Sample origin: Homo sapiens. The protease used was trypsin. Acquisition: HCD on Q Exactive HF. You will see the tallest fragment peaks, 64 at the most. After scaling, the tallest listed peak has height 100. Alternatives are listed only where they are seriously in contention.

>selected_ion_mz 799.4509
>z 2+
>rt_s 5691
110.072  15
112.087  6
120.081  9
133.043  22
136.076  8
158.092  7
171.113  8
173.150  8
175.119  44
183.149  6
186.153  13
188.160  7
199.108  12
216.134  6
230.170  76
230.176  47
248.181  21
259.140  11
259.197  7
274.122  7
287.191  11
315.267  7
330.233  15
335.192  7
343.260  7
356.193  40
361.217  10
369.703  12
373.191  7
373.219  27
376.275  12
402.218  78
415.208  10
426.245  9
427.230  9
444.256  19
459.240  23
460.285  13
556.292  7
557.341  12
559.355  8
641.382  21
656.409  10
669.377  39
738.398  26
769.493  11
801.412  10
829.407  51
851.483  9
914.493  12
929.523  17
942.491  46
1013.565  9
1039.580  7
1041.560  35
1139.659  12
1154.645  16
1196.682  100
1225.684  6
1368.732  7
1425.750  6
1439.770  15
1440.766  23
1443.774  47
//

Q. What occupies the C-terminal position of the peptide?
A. It is arginine (R).

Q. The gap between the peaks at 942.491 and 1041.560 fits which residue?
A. Taking the difference yields 99.069, in agreement with valine (V), residue mass 99.068.

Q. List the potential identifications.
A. [+229.1629]-GDGPIC[+57.0215]LVLAPTR
Confidence in the match: 0.99

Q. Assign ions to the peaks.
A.
175.119  y1
373.219  y3
444.256  y4
557.341  y5
656.409  y6
769.493  y7
929.523  y8
1139.659  y10
1196.682  y11
287.191  b1
402.218  b2
459.240  b3
556.292  b4
669.377  b5
829.407  b6
942.491  b7
1041.560  b8
1154.645  b9
1225.684  b10
158.092  y1-NH3
259.140  y2-NH3
356.193  y3-NH3
426.245  y4-H2O
427.230  y4-NH3
259.197  a1
641.382  a5
801.412  a6
914.493  a7
1013.565  a8
171.113  int(PT-CO)
199.108  int(PT)
274.122  int(IC[+57.0215])
373.191  int(C[+57.0215]LV)
112.087  imm(R-NH3)
133.043  imm(C(cam))
230.170  cleaved tag

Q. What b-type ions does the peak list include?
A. b1, b2, b3, b4, b5, b6, b7, b8, b9 and b10.

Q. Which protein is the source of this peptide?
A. Probable ATP-dependent RNA helicase DDX5 (DDX5, P17844), residues 165 to 177 (shared; other genes: 1).

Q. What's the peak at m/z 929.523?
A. The annotation at m/z 929.523 is y8, which stands for the last 8 residues (CLVLAPTR), charge 1+.

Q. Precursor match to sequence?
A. Compared with the calculated m/z (799.4503), the error amounts to +0.7 ppm.